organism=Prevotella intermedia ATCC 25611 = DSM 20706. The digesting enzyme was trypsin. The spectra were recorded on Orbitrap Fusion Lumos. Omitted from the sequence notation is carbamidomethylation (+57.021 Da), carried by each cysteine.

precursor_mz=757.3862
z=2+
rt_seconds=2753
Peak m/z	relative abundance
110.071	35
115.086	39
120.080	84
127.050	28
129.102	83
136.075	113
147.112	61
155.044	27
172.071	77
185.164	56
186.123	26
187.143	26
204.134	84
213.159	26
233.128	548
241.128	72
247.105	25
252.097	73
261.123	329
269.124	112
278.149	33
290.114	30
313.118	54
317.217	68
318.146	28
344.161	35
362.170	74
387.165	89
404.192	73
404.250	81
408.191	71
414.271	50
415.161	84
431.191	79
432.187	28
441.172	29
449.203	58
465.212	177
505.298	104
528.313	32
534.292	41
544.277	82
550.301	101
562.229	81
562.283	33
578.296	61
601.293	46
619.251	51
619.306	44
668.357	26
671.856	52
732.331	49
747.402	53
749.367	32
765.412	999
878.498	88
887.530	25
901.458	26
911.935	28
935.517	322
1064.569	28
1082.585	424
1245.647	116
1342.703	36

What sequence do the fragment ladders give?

Precursor (2+) at m/z 757.3862: neutral mass 1512.758 Da.

We read the y series from the C-terminus, starting from water plus a proton (19.018):
y1 147.112: +128.094 = K
y2 204.134: +57.022 = G
y3 317.217: +113.083 = L/I
y4 404.250: +87.033 = S
y5 505.298: +101.048 = T
y6 668.357: +163.059 = Y
y7 765.412: +97.055 = P
y8 878.498: +113.086 = L/I
y9 935.517: +57.019 = G
y10 1082.585: +147.068 = F
y11 1245.647: +163.062 = Y
y12 1342.703: +97.056 = P
The gap from the last y ion to the whole peptide (MH+) is 171.06, which corresponds to perhaps G + N (order unknown)

b series, read from the N-terminus, starting from a proton (1.007):
b2 172.071: +171.064 = perhaps G + N (order unknown)
b3 269.124: +97.053 = P
b4 432.187: +163.063 = Y
b 749.367: +317.180 = a gap that this step does not resolve

So far the sequence reads {171.064}PYFGLPYTSLGK, with masses in place of the unread parts. Each L may be isoleucine.

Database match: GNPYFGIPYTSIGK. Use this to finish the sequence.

GN weighs 171.064, for the gap of 171.064.
Total: 1512.761 Da calculated, 1512.758 Da from the precursor.

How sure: high, 98%
Ion assignments: {"immonium F": 120.080, "y1-H2O": 129.102, "immonium Y": 136.075, "y1": 147.112, "b2-NH3": 155.044, "b2": 172.071, "y2-H2O": 186.123, "y2": 204.134, "internal-PY-CO": 233.128, "a3": 241.128, "b3-NH3": 252.097, "internal-PY": 261.123, "b3": 269.124, "y3": 317.217, "internal-PYT-H2O": 344.161, "internal-PYT": 362.170, "a4": 404.192, "y4": 404.250, "internal-PYF": 408.191, "b4-NH3": 415.161, "b4": 432.187, "internal-PYTS": 449.203, "internal-PYFG": 465.212, "y5": 505.298, "b5-NH3": 562.229, "internal-PYTSI": 562.283, "internal-PYFGI": 578.296, "b6-NH3": 619.251, "internal-PYTSIG": 619.306, "y6": 668.357, "y12²⁺": 671.856, "b7-NH3": 732.331, "y7-H2O": 747.402, "b7": 749.367, "y7": 765.412, "y8": 878.498, "y9": 935.517, "y10-H2O": 1064.569, "y10": 1082.585, "y11": 1245.647, "y12": 1342.703}